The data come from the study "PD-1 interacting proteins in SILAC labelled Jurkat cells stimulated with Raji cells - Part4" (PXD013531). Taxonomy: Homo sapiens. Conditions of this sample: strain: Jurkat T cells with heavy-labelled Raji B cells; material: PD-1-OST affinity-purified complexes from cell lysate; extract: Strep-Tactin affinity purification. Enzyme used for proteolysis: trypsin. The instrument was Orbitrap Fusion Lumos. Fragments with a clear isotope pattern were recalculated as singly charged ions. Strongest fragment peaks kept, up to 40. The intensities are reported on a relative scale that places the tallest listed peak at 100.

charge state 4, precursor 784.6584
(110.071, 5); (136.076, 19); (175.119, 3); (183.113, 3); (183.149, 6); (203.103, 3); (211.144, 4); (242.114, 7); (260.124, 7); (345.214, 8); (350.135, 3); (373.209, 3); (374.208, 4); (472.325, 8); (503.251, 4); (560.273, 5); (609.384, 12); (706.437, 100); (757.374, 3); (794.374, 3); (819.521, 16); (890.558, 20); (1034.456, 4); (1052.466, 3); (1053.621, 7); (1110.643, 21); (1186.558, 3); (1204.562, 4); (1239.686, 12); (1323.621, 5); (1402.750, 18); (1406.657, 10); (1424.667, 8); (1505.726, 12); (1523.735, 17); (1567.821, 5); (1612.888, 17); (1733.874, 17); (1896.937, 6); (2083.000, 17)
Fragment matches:
136.076	Imm-Y
175.119	y1
1402.750	y11
1733.874	b16
First choice: DMLYLAGLSWDLVQAGSIERC[Carbamidomethyl]WLLGLR - low, 60%